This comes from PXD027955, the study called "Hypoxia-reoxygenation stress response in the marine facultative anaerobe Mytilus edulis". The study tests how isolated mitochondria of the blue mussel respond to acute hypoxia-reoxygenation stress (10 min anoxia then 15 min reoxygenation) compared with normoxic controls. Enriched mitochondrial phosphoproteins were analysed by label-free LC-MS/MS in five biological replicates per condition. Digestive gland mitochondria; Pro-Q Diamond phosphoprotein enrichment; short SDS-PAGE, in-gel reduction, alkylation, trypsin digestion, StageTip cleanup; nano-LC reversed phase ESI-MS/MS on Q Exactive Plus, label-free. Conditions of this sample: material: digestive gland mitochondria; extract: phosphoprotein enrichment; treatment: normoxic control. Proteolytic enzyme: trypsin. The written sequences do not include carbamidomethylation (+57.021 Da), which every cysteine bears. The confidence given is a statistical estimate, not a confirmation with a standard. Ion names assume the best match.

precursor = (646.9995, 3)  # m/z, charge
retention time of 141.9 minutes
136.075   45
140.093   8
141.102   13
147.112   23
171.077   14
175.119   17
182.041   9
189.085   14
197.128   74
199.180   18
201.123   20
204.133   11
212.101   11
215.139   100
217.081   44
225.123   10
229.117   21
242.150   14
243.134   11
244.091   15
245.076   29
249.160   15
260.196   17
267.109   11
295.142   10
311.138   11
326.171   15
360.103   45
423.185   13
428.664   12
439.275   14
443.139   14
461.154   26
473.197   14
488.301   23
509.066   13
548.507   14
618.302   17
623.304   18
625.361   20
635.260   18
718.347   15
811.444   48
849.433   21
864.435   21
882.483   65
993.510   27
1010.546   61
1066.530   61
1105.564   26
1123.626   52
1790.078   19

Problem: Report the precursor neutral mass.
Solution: Neutral mass = 3 × (m/z − 1.00728) = 1937.977 Da.

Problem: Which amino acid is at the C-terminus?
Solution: Residue: lysine (K).

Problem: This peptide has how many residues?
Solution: The peptide has 16 residues.

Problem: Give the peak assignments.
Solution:
  147.112 y1
  260.196 y2
  488.301 y4
  625.361 y5
  811.444 y6
  882.483 y7
  1010.546 y8
  1123.626 y9
  243.134 b2
  993.510 y8-NH3
  225.123 b2-H2O
  326.171 b3-H2O
  215.139 a2
  360.103 internal DED
  461.154 internal TDED

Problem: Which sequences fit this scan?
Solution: EITDEDLLQAWHEVLK (99%)

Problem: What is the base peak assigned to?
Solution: The peak at m/z 215.139 comes from a2, that is, the first 2 residues (EI), charge 1+, minus CO.

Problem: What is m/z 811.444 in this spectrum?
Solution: Ion y6 is the peak at m/z 811.444: the last 6 residues (WHEVLK), charge 1+.